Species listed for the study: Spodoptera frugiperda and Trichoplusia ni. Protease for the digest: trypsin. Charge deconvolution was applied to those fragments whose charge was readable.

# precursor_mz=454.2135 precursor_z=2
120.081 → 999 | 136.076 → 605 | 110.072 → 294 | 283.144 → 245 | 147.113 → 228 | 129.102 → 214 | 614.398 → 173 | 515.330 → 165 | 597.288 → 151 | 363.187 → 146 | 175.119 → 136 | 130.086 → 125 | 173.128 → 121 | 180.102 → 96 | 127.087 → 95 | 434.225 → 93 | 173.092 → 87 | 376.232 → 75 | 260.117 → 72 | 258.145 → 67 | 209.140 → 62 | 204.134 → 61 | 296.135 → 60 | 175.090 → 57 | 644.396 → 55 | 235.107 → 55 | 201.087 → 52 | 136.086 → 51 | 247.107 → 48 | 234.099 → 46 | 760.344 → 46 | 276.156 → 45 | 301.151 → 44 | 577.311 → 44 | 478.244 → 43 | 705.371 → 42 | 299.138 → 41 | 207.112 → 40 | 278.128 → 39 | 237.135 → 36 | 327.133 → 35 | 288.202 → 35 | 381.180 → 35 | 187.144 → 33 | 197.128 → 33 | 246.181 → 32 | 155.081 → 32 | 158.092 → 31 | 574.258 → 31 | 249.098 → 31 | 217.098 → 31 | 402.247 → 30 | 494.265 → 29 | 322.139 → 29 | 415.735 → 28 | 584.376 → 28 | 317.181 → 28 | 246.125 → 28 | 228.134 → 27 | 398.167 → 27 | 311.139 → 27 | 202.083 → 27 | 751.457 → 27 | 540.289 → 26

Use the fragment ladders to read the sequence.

Precursor neutral mass is 906.412 Da (m/z 454.2135, charge state 2+).

Take water plus a proton (19.018) as the start and read the y series from the C-terminus:
y1 147.113: +128.095 = K
y2 276.156: +129.043 = E
y3 363.187: +87.031 = S
y4 434.225: +71.038 = A
y5 597.288: +163.063 = Y
y6 760.344: +163.056 = Y
Mass difference, last y ion to MH+: 147.08 = F

We match the spectrum to FYYASEK, calculated mass 906.412 Da.

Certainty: 0.99
Ions assigned: 120.081 (imm F) | 136.076 (imm Y) | 283.144 (a2) | 147.113 (y1) | 129.102 (y1-H2O) | 597.288 (y5) | 363.187 (y3) | 130.086 (y1-NH3) | 434.225 (y4) | 258.145 (y2-H2O) | 235.107 (internal-YA) | 760.344 (y6) | 276.156 (y2) | 299.138 (internal-YY-CO) | 207.112 (internal-YA-CO) | 327.133 (internal-YY) | 322.139 (internal-YAS) | 311.139 (b2)